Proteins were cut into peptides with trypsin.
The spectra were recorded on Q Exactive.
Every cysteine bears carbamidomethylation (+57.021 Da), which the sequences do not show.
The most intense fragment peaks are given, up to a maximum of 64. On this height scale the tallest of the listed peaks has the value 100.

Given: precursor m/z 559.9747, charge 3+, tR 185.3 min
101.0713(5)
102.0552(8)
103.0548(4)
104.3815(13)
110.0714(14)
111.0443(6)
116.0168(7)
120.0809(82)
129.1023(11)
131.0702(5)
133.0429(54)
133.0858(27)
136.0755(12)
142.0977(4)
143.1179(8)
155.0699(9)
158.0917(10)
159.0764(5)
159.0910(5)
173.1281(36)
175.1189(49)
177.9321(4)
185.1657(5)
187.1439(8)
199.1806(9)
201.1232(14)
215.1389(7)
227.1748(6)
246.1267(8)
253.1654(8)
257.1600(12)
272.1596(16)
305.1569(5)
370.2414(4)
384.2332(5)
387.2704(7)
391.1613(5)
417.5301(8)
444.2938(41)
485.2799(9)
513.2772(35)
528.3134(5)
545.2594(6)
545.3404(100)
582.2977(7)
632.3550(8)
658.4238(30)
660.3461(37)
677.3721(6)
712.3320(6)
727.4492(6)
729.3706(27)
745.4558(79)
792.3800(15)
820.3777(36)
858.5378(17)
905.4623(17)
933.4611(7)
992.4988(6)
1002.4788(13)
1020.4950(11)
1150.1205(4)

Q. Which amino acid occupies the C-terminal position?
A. The residue is arginine (R).

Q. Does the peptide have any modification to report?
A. The answer is no.

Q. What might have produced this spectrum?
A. LRNEFCISITGLVR, 99%

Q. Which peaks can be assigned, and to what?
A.
ion	m/z
imm(E)	102.06
imm(F)	120.08
imm(C(cam))	133.04
y1-NH3	158.09
int. TG	159.08
int. IS-CO	173.13
y1	175.12
int. IT-CO	187.14
int. IS	201.12
int. IT	215.14
b2-NH3	253.17
y2-NH3	257.16
int. ITG	272.16
y3-NH3	370.24
b3	384.23
y3	387.27
int. NEF	391.16
y4	444.29
a4	485.28
b4	513.28
y5-NH3	528.31
y5	545.34
a5	632.36
y6	658.42
b5	660.35
y7-H2O	727.45
y7	745.46
a6	792.38
b6	820.38
y8	858.54
a7	905.46
b7	933.46
a8	992.50
b8-H2O	1002.48
b8	1020.50

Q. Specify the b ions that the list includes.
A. b3, b4, b5, b6, b7 and b8.